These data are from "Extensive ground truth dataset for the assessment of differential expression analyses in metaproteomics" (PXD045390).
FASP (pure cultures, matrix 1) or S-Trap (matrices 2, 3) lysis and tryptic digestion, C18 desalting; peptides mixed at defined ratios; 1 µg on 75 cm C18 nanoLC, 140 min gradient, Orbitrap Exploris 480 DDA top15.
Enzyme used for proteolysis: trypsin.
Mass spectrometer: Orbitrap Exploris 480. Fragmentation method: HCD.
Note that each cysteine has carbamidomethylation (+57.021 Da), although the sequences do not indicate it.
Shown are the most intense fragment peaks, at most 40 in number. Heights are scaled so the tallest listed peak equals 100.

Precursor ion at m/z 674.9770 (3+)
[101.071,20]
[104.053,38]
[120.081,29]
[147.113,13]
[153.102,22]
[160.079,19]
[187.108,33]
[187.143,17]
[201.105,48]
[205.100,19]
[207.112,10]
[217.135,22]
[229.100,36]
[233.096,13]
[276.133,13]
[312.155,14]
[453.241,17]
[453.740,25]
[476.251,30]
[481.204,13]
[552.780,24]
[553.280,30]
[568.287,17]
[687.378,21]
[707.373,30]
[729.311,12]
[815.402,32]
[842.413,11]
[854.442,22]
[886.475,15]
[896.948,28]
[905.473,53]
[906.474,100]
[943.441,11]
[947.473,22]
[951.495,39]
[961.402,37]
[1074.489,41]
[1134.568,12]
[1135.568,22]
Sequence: ADTAEDAGMFQAQAEALQR, tentative, 60%
Precursor neutral mass: 2021.909 Da
Identified fragments:
687.378 y6
886.475 y8 +AQ
101.071 imm. Q
104.053 imm. M
120.081 imm. F